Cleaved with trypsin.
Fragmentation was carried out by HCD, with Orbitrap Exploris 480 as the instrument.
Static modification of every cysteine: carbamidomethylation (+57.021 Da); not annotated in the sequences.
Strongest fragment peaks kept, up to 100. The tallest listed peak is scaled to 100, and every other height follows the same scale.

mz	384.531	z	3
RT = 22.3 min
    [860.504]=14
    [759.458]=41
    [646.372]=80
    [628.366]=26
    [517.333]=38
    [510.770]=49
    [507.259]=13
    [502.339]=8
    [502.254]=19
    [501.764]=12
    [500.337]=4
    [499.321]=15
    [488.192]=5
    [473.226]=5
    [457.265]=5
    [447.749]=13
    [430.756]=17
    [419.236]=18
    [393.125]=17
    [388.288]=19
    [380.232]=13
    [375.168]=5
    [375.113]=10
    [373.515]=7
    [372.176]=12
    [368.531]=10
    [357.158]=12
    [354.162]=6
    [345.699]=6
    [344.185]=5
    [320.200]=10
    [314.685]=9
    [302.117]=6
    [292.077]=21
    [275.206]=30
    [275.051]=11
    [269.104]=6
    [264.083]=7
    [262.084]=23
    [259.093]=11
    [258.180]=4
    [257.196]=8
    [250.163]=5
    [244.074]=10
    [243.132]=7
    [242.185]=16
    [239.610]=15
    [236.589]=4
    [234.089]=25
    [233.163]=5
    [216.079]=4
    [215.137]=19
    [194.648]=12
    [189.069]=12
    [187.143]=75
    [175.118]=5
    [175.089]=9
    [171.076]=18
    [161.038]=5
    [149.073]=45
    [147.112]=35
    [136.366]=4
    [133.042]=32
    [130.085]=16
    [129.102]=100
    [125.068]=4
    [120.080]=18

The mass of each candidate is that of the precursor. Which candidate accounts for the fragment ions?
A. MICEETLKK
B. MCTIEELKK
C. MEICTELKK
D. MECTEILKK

MCTIEELKK, listed as B. Matches (b and y ions) = 5 for A, 13 for B, 6 for C and 5 for D.

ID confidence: 0.99
Labelled peaks: y1-H2O at 129.10; y1-NH3 at 130.09; C(cam) immonium at 133.04; y1 at 147.11; int. TI-CO at 187.14; y3++ at 194.65; int. TI at 215.14; int. CT-CO at 234.09; int. LK at 242.19; int. IE at 243.13; int. CT-H2O at 244.07; y4-H2O++ at 250.16; y2-H2O at 257.20; y2-NH3 at 258.18; int. EE at 259.09; int. CT at 262.08; a2 at 264.08; y2 at 275.21; b2 at 292.08; y5-H2O++ at 314.69; int. IEE-H2O at 354.16; int. CTI-H2O at 357.16; int. IEE at 372.18; b3-H2O at 375.11; int. CTI at 375.17; y6++ at 380.23; y3 at 388.29; b3 at 393.13; y7++ at 430.76; b4-H2O at 488.19; y4-H2O at 499.32; y8-H2O++ at 501.76; y8-NH3++ at 502.25; y8++ at 510.77; y4 at 517.33; y5-H2O at 628.37; y5 at 646.37; y6 at 759.46; y7 at 860.50